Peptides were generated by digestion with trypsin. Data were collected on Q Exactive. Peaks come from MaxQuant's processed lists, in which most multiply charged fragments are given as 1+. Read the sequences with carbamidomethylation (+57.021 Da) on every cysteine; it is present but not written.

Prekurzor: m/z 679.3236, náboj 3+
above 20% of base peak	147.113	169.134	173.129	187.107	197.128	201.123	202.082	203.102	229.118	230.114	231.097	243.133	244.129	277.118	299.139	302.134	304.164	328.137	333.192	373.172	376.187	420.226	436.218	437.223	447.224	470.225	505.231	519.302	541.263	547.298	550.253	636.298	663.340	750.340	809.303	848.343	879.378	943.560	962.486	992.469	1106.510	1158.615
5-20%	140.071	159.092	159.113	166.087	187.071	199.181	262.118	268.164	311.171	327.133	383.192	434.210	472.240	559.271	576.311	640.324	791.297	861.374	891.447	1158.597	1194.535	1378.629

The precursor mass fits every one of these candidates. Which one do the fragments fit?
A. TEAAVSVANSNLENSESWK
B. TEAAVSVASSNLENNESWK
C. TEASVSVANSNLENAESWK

A, i.e. TEAAVSVANSNLENSESWK. Totals of matched b and y ions: 14 for A, 9 for B and 5 for C.

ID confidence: 0.99
Annotation: 879.378: y7, 750.340: y6, 231.097: b2, 992.469: y8, 203.102: a2, 302.134: b3, 373.172: b4, 541.263: b6-H2O, 420.226: y3, 147.113: y1, 333.192: y2, 636.298: y5, 1106.510: y9, 559.271: b6, 472.240: b5, 861.374: y7-H2O, 640.324: b7-H2O, 1378.629: y12, 159.092: Imm-W